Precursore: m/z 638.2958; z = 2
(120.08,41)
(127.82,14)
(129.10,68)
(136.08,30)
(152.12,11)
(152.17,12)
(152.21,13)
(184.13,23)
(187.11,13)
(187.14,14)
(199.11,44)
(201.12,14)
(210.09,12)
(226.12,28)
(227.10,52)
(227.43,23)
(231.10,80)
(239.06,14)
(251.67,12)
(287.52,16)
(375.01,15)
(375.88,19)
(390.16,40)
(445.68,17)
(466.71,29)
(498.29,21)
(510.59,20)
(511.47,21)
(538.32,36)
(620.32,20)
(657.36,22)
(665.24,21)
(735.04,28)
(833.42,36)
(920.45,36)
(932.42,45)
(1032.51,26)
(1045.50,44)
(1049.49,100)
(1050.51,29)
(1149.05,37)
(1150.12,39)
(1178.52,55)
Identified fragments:
231.10 → y2 +PD
833.42 → y7
920.45 → y8 +S
1049.49 → y9 +E
1178.52 → y10 +E
227.10 → b2 +PE
932.42 → b8
466.71 → b8++
1045.50 → b9 +L
199.11 → a2
120.08 → immonium F
Ranking:
1) PEESFARDLPD: 99%
PTMs: none
Chemical formula: C55H82N14O21
Calculated monoisotopic mass: 1274.5779 Da
Precursor mass error: -0.7 ppm
Matched intensity: 44%
Backbone bonds with an ion: 6 of 10
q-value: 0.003
Protein: Reticulophagy regulator 3 (RETREG3, Q86VR2)
Species: Homo sapiens
Precursor neutral mass: 1274.577 Da
Stretches of unproven order: F5-D8, P10-D11

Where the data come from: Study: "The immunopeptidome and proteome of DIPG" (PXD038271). The sample was obtained from Homo sapiens. Sample conditions: strain: SU-DIPG35; material: cultured cells; health: diffuse intrinsic pontine glioma; medium: tumor stem medium; extract: HLA-A2 peptide pull-down (BB7.2); method: Q Exactive Plus, nanoLC-MS/MS DDA. The peptides were not produced by a protease digestion step.